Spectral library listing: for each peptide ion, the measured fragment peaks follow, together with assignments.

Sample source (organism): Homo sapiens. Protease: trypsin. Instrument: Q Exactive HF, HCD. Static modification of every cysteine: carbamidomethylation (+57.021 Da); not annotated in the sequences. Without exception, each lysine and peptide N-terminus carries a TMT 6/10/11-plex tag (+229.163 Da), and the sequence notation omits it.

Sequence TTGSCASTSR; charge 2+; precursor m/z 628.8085
110.072	7	?
112.087	23	Imm-R-17
115.087	15	?
116.071	13	?
133.043	21	Imm-C(cam)
157.108	5	y1-18
158.092	32	y1-17
161.092	6	?
171.076	9	?
173.150	11	?
175.119	81	y1
175.156	7	?
176.160	10	?
185.127	15	?
186.153	9	?
188.160	20	?
189.087	6	?
202.119	5	?
208.549	6	?
208.559	9	?
208.563	5	?
208.568	25	?
208.573	7	?
227.114	7	?
230.170	100	cleaved tag
230.176	20	?
232.075	6	?
245.124	27	y2-17
246.108	6	int TGS
262.151	15	y2
279.657	5	?
285.120	5	?
287.191	10	?
288.171	8	?
301.096	5	?
303.222	26	a1
304.368	6	?
310.151	6	?
314.168	13	?
316.225	7	?
317.201	5	?
328.161	6	?
331.217	27	b1
344.220	16	?
346.172	7	y3-17
358.692	9	?
363.199	5	y3
388.128	5	?
404.270	6	a2
430.269	6	?
432.265	12	b2
433.204	5	y4-17
450.230	10	y4
489.287	19	b3
521.267	16	y5
548.324	7	a4
558.308	11	b4-18
561.794	7	?
564.778	7	?
576.318	31	b4
597.310	27	?
597.790	5	?
606.795	20	?
619.803	22	precursor-18(2+)
620.343	6	?
645.340	30	?
655.376	5	?
681.297	9	y6
692.320	5	?
708.353	23	a5
716.375	5	?
718.338	6	b5-18
736.348	50	b5
779.392	15	a6
784.419	5	?
807.344	5	y8-18
807.385	28	b6
825.352	22	y8
849.399	5	?
850.404	19	?
866.423	12	a7
876.406	13	b7-18
882.372	7	?
894.418	22	b7
908.386	8	y9-18
926.398	38	y9
964.448	5	?
967.469	7	?
977.458	6	b8-18
983.420	6	?
1009.433	5	?
1027.448	26	?
1035.482	23	?
1054.456	10	?
1057.466	14	?
1081.461	15	?
1084.469	8	?
1098.483	46	?
1099.482	72	?
1101.493	49	?
ID confidence: very high

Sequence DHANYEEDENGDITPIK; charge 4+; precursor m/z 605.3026
110.072	7	Imm-H
120.081	6	?
136.076	25	Imm-Y
145.061	3	int GD-28
155.081	3	?
157.097	4	?
166.086	3	?
171.113	5	int TP-28
172.072	7	int NG
173.056	11	int GD
173.150	3	?
175.119	9	?
181.061	4	?
183.149	21	int PI-28
185.127	4	?
199.071	3	?
199.108	4	int TP
201.087	3	?
201.123	4	?
211.144	5	int PI
213.087	4	?
215.139	7	int IT
217.082	5	int ED-28
226.082	6	int EN-18
227.066	6	int ED-18
227.634	9	?
230.170	39	cleaved tag
230.176	6	?
241.082	6	?
241.632	15	b2(2+)
243.134	5	?
244.093	3	int EN
245.077	10	int ED
248.180	4	?
250.118	4	int NY-28
257.095	3	?
265.118	3	int YE-28
270.072	3	?
273.212	3	?
277.150	9	b3(2+)
278.113	3	int NY
286.139	5	int GDI
287.098	5	int NGD
293.113	7	int YE
293.710	19	y3(2+)
309.119	3	?
311.661	5	?
320.174	7	?
329.135	3	?
334.171	50	b4(2+)
334.663	3	?
335.098	5	?
345.197	19	b1
356.108	7	?
359.212	3	?
359.249	3	y1-17
375.271	3	?
376.275	100	y1
379.740	4	?
384.296	4	?
393.192	10	?
401.706	15	?
415.703	16	b5(2+)
447.313	7	?
454.261	8	a2
457.713	5	?
466.227	6	?
471.710	5	b6-17(2+)
473.328	13	?
480.225	18	b6(2+)
482.256	34	b2
489.360	45	y2
499.345	3	?
525.298	6	a3
536.232	4	b7-17(2+)
544.746	10	b7(2+)
548.360	5	?
553.293	22	b3
576.355	3	?
586.413	82	y3
593.253	6	b8-18(2+)
593.746	5	b8-17(2+)
602.259	20	b8(2+)
631.398	4	?
632.400	5	?
639.340	5	a4
643.434	3	?
666.780	5	b9(2+)
667.336	35	b4
687.460	12	y4
699.316	4	?
716.365	5	?
731.470	3	?
802.405	8	a5
812.401	3	?
830.400	14	b5
883.438	4	?
959.443	12	b6
1088.483	6	b7
1203.512	6	b8
ID confidence: very high

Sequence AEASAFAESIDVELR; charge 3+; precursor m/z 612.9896
112.087	2	Imm-R-17
115.087	2	?
116.071	3	?
120.081	100	Imm-F
136.076	2	?
155.081	2	?
156.113	5	?
157.097	13	?
158.092	9	y1-17
171.076	1	?
173.092	4	int EA-28
173.128	10	int SI-28
175.119	20	y1
181.061	1	?
183.113	2	int SI-18
184.060	1	?
187.108	8	int DV-28
191.118	6	int AF-28
197.128	1	?
199.071	4	int ES-18
201.087	8	int EA
201.123	6	int SI
215.103	6	int DV
215.139	4	int EL-28
217.082	2	int ES
219.113	5	int AF
229.118	7	int ID
230.170	6	cleaved tag
230.176	8	?
241.082	2	?
243.134	5	int EL
245.113	1	?
253.166	1	?
259.092	7	?
266.150	1	?
270.108	4	int EAS-18
270.181	1	?
271.176	7	y2-17
273.212	2	a1
285.658	3	?
286.140	8	?
288.119	1	int EAS
288.203	33	y2
301.207	7	b1
312.155	2	?
316.150	6	int SID
321.176	2	?
344.145	5	int DVE
358.161	1	?
372.176	4	?
376.275	1	?
382.209	3	?
384.296	5	?
399.235	1	y3-18
400.219	2	y3-17
402.255	3	a2
415.182	7	?
417.245	6	y3
427.182	2	?
430.250	17	b2
445.193	2	int ESID
457.229	1	int IDVE
473.292	3	a3
481.312	1	?
498.339	7	?
499.288	1	y4-17
501.287	18	b3
516.314	25	y4
558.308	2	?
560.325	7	a4
569.305	1	?
570.308	21	b4-18
587.314	2	?
588.319	47	b4
598.384	1	?
599.387	9	?
629.345	2	?
630.357	1	?
631.340	20	y5
631.362	11	a5
641.346	16	b5-18
658.351	4	?
659.356	78	b5
694.460	1	?
712.470	8	?
744.425	9	y6
778.429	8	a6
806.424	27	b6
811.539	2	?
813.446	1	y7-18
831.457	20	y7
877.462	7	b7
942.488	5	y8-18
960.499	8	y8
1006.503	1	b8
1013.525	1	y9-18
1031.536	6	y9
1075.526	4	b9-18
ID confidence: very high

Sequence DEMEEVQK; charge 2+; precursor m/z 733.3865
110.072	39	?
112.087	6	?
115.087	5	?
116.071	6	?
120.081	11	?
120.095	4	?
136.076	47	?
145.061	4	?
156.113	6	?
158.092	14	?
173.056	11	?
173.150	8	?
175.119	39	?
176.159	4	?
176.166	5	?
185.127	23	?
186.153	10	?
188.160	7	?
188.166	6	?
197.128	4	?
209.103	5	?
217.082	4	?
229.167	4	?
230.170	100	cleaved tag
230.176	29	?
233.091	7	?
239.113	4	?
248.180	5	?
267.108	7	?
271.176	8	?
273.212	8	?
288.203	32	?
304.368	4	?
314.170	20	?
331.217	13	?
335.123	9	?
338.145	5	?
344.219	4	?
345.196	22	b1
352.243	5	?
352.743	8	?
359.211	9	?
376.275	40	y1
384.296	4	?
404.145	6	?
416.234	5	?
446.244	9	a2
447.313	5	?
463.307	19	?
467.278	5	?
474.239	18	b2
487.307	6	y2-17
502.282	4	?
504.334	11	y2
520.354	4	?
533.187	4	?
546.348	4	?
560.306	4	?
576.392	14	?
577.285	4	a3
603.402	7	y3
605.281	8	b3
633.439	5	?
661.352	6	?
662.342	4	?
677.349	4	?
688.346	10	?
689.349	10	?
705.434	9	?
706.326	6	?
706.437	12	?
724.371	4	precursor-18(2+)
724.871	4	precursor-17(2+)
787.415	11	?
792.377	7	?
835.370	10	a5
843.493	5	?
861.487	6	y5
863.365	34	b5
919.458	4	?
920.458	5	?
934.435	4	a6
962.434	12	b6
976.479	4	?
977.479	7	?
992.527	5	y6
1048.520	6	?
1090.490	6	b7
1106.550	14	?
1108.501	4	?
1177.559	7	?
1236.596	5	?
1290.609	4	?
1291.608	7	?
1293.620	7	?
1306.627	11	?
1307.631	15	?
1308.501	4	?
1309.637	13	?
1310.637	22	?
ID confidence: very high